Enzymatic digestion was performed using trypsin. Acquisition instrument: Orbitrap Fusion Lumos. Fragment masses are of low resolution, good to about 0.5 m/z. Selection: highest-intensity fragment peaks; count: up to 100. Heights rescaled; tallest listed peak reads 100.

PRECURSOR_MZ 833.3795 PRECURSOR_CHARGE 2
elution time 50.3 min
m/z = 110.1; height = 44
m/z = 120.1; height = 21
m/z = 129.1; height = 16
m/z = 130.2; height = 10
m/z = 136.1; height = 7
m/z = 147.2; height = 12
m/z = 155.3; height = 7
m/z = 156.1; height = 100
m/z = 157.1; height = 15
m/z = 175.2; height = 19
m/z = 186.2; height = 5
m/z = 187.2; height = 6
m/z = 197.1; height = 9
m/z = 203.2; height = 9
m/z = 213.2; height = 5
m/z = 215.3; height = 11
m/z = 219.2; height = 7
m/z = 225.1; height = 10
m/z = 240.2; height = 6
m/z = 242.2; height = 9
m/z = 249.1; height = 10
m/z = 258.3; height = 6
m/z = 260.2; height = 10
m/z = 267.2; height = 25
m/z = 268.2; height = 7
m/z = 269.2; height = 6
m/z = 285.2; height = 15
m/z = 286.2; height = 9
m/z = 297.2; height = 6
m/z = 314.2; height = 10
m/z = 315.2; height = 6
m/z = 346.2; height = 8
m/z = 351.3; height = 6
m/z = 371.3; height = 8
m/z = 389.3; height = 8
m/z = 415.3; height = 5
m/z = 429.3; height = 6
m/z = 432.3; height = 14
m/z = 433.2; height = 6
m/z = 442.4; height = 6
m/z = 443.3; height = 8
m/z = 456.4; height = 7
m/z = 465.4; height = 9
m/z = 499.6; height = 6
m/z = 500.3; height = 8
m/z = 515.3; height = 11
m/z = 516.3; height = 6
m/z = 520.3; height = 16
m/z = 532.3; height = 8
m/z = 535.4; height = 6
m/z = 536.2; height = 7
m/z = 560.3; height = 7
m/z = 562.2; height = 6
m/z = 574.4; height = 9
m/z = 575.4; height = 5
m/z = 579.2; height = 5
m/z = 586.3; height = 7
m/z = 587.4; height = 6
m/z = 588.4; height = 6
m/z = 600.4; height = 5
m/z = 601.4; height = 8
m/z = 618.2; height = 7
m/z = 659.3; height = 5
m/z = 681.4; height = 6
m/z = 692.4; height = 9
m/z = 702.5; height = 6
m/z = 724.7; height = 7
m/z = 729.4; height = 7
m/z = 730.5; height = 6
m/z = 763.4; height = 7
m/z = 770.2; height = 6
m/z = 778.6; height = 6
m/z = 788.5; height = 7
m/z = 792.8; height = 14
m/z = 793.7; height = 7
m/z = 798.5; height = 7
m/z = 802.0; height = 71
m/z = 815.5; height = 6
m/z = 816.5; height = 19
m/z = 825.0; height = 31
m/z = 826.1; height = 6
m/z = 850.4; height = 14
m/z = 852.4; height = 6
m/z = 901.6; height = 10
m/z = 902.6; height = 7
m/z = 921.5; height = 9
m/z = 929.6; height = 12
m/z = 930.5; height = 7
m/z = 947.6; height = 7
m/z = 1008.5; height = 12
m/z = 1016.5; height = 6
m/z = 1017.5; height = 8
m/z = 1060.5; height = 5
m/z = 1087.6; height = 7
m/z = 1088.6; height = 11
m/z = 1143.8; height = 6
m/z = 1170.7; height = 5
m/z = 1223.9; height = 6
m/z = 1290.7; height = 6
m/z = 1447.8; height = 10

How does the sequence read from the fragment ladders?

With m/z 833.3795 and charge 2+, the precursor has a neutral mass of 1664.744 Da.

y series | from C-terminus | start H2O + H+ (19.018):
y1 156.1: +137.1 = H
y2 285.2: +129.1 = E
y3 432.3: +147.1 = F
y4 579.2: +146.9 = a mass that would fit F, or M(+15.99)
y? 850.4: +271.2 = a gap, perhaps D + R
From the last y ion to the whole peptide (MH+): 815.4 = an unread stretch

Take a proton (1.007) as the start and read the b series from the N-terminus:
b? 600.4: +599.4 = an unread stretch
b? 729.4: +129.0 = E
b? 816.5: +87.1 = S
b? 929.6: +113.1 = L/I
b? 1016.5: +86.9 = S
b? 1087.6: +71.1 = A

Partial sequence: <gap 599.4>ESLSA<gap 146.9>FEH. Leu and Ile weigh the same, so both are written L.

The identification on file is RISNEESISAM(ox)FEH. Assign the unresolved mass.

599.4 = RISNE (calculated 599.303)
146.9 = M(ox) (calculated 147.035)
Its calculated mass is 1664.746 Da, and the precursor gives 1664.744.

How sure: very strong
Fragment matches: 110.1 is imm(H), 120.1 is imm(F), 129.1 is a1, 156.1 is y1, 242.2 is a2, 267.2 is y2-18, 285.2 is y2, 432.3 is y3, 443.3 is a4, 465.4 is b8^2, 579.2 is y4, 600.4 is b5, 729.4 is b6, 788.5 is a7, 798.5 is b7-18, 816.5 is b7, 850.4 is y7, 929.6 is b8, 930.5 is b8+i, 1016.5 is b9, 1087.6 is b10